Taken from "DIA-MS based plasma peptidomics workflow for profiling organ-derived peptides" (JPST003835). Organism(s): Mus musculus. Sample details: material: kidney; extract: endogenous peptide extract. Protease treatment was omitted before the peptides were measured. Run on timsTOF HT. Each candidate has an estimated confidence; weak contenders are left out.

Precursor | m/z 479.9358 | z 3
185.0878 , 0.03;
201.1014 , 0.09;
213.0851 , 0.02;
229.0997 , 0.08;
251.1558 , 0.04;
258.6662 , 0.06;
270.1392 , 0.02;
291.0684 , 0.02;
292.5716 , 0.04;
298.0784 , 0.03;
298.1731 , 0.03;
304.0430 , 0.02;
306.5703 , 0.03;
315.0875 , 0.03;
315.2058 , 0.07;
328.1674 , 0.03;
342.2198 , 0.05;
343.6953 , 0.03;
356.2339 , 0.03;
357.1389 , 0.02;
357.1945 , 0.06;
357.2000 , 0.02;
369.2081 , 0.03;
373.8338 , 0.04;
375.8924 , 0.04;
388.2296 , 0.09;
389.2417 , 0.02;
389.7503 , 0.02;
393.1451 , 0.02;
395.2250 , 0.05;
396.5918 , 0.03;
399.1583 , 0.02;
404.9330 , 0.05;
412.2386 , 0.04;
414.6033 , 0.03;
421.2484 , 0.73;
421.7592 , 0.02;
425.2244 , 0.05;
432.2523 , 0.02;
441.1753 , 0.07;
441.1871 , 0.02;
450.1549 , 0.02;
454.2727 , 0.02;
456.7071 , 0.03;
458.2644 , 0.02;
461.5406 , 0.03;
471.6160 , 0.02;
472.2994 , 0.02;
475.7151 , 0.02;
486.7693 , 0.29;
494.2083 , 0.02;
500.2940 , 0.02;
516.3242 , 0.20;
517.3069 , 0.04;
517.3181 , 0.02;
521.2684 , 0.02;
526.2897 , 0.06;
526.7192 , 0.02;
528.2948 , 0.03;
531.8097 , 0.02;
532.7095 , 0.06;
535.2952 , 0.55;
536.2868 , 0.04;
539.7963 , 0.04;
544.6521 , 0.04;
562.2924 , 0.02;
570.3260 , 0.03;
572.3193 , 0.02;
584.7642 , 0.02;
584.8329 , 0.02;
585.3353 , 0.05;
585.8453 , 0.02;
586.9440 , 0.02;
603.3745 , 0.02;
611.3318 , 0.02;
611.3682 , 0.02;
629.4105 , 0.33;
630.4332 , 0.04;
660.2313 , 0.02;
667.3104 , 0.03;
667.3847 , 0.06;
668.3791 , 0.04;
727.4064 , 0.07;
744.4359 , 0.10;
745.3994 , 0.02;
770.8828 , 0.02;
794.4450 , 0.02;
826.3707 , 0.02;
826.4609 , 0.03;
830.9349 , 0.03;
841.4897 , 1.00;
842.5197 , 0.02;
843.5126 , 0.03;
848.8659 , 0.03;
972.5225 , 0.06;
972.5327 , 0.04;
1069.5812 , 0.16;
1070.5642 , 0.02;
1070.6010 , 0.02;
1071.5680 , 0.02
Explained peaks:
y3 +NVR	388.2296
y4 +K	516.3242
y4++	258.6662
y5 +L	629.4105
y5++	315.2058
y6 +D	744.4359
y7 +P	841.4897
y7++	421.2484
y8 +M	972.5327
y8++	486.7693
y9 +P	1069.5812
y9++	535.2952
y10++ +V	584.8329
b4	369.2081
y6-NH3	727.4064
y7-H2O++	412.2386
y9-H2O++	526.2897
int PD	213.0851
int PM	229.0997
int VPM	328.1674
int PVPM	425.2244
First choice: TAPVPMPDLKNVR 99%
PTMs: none
Molecular formula: C63H108N18O18S
Theoretical neutral mass: 1436.7810 Da
Precursor error: +3.2 ppm
Backbone bonds with an ion: 8 of 12
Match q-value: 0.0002
Protein's organism: Mus musculus
Precursor neutral mass: 1436.786 Da
Stretches of unproven order: T1-P3, N11-R13